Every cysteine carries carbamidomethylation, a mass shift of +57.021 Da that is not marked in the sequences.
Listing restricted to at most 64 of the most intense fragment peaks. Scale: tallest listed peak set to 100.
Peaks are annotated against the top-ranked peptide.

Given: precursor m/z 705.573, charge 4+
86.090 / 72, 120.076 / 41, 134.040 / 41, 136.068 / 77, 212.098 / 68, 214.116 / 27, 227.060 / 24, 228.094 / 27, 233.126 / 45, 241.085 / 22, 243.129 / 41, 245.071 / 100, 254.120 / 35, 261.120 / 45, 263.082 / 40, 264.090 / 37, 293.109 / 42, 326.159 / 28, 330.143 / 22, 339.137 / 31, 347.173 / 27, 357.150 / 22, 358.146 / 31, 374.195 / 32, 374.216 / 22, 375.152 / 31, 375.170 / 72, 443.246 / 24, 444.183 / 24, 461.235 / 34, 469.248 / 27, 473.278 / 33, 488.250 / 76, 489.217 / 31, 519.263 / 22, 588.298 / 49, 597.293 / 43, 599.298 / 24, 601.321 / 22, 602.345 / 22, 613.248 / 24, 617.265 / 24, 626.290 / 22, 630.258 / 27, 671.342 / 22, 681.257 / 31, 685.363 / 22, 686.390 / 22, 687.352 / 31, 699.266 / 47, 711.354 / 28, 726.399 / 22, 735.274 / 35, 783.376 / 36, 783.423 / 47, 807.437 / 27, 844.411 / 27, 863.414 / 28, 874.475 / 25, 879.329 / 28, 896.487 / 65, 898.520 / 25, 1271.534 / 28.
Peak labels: 263.082 (y2+), 863.414 (y7+), 375.152 (b4+), 735.274 (b8+), 228.094 (b3-H2O+)
Putative IDs:
1. GSTEGSESYEEDPYLVVNPNYLLED	60%
2. something unlisted	40%

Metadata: Taxon: Homo sapiens. Sample conditions: strain: 414C2 induced pluripotent stem cell line; material: cells. The protease here was trypsin. Source instrument: TripleTOF 5600.